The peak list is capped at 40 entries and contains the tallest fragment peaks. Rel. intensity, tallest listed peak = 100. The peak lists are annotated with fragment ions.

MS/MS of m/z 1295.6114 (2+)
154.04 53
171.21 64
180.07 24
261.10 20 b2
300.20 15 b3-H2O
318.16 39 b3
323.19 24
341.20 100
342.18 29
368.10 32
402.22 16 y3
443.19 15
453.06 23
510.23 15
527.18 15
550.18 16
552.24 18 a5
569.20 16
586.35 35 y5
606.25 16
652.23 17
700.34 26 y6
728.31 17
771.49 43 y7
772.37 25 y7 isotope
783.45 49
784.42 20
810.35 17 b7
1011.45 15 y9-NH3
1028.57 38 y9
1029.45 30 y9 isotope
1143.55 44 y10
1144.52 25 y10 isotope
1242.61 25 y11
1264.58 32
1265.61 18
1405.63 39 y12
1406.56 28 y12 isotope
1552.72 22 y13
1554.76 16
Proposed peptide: IM(ox)GYVDDVEFYVDQEANAIQVR, 99%
Modified residues: oxidation on M2
Chemical formula: C114H172N28O39S
Calculated mass: 2589.2057 Da
Protein match: DUF1499 domain-containing protein (Tery_1824, Q114J3)
Taxon: Trichodesmium erythraeum
Observed mass: 2589.208 Da
Order not fixed by the main ion series: I1-M2, Y4-D7, V8-E9, Q14-E15, A18-I19, Q20-R22

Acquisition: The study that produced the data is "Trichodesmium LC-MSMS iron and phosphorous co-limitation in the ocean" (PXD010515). Sample organism: Trichodesmium erythraeum IMS101. Experimental condition: strain: IMS101. The proteins underwent trypsin digestion. Which instrument? Orbitrap Fusion. Fragment m/z values are accurate only to about 0.5.